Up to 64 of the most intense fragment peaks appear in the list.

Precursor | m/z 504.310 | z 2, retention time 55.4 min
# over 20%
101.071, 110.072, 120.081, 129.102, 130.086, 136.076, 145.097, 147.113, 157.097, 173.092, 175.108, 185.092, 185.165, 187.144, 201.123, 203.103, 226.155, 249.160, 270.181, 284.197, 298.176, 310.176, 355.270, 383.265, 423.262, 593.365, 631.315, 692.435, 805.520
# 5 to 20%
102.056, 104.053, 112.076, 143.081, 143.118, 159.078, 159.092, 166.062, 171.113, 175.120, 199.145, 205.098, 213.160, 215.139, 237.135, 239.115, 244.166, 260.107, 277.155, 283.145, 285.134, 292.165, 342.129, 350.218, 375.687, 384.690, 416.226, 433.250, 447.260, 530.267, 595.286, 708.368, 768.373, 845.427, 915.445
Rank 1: TTIVGIIYK [high, 99%]
Mods: none; Matched intensity: 51%; Cleavages seen: 6 of 8; Source protein: Proteasome subunit beta (Prosbeta2, O17312); Residues: 40-48; Species: Drosophila melanogaster; Measured neutral mass: 1006.605 Da; Order not shown by the fragments: G5-I6
Identified fragments: y1-NH3 (130.086), a2 (175.108), imm. Y (136.076), y2 (310.176), y6 (692.435), y1-H2O (129.102), internal IVG (270.181), b2 (203.103), y5 (593.365), y1 (147.113), b2-H2O (185.092), y3 (423.262), b3-H2O (298.176), y7 (805.520), internal IVGI (383.265), internal GII (284.197), y2-H2O (292.165), internal GIIY (447.260)

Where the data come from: The specimen is from Drosophila melanogaster. Digestion: trypsin. These are HCD spectra acquired on Q Exactive.